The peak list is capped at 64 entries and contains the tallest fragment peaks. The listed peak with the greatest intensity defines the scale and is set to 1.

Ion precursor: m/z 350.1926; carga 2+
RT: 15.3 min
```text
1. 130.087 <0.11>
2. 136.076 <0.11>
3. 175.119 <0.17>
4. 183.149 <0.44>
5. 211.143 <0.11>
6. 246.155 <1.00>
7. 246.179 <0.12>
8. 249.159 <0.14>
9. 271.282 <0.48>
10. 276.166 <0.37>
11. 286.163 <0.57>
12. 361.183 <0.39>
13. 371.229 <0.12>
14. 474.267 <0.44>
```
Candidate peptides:
1. AGPLDAR (0.99)
Modifications: none; Theoretical neutral mass: 698.3711 Da; Error: -0.7 ppm; Measured neutral mass: 698.371 Da; Specificity: one end was not made by the enzyme; Residues whose order the peaks leave open: A1-G2
What each peak is:
| m/z | ion |
|---|---|
| 175.119 | y_1 |
| 183.149 | int. PL-CO |
| 211.143 | int. PL |
| 246.155 | y_2 |
| 286.163 | y_5 2+ |
| 361.183 | y_3 |
| 474.267 | y_4 |

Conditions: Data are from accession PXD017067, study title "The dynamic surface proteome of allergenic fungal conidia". Sample conditions: material: resting conidia. Cleavage enzyme: trypsin. Mass spectrometer used: Q Exactive.